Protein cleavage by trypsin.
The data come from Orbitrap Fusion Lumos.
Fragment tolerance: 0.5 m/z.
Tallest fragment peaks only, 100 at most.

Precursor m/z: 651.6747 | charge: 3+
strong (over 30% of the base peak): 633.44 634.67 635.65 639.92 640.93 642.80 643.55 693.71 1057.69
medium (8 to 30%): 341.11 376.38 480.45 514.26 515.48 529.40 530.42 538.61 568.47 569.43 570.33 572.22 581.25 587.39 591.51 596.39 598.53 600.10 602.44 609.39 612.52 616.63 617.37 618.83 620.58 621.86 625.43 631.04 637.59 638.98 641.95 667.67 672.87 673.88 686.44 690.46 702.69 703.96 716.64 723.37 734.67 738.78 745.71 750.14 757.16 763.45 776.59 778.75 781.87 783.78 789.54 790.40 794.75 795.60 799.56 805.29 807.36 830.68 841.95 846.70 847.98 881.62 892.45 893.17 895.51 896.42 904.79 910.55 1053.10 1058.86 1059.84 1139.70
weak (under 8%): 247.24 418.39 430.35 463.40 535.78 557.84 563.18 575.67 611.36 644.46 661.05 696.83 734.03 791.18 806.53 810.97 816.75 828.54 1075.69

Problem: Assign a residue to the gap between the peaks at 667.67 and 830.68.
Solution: The gap comes to 163.01. The residue that fits is tyrosine (Y), residue mass 163.06.

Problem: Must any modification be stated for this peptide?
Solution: None to report.

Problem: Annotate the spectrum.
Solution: 480.45 = y4; 609.39 = y5; 794.75 = y7; 895.51 = y8; 693.71 = y12++; 750.14 = y13++; 568.47 = b7; 667.67 = b8; 830.68 = b9; 637.59 = b13++; 463.40 = y4-NH3; 591.51 = y5-H2O; 776.59 = y7-H2O

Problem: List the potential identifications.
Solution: GAAAAIIVYDITNAESFAR [almost certain, 99%]

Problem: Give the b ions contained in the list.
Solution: b7, b8, b9 and b13.

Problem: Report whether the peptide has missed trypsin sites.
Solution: None.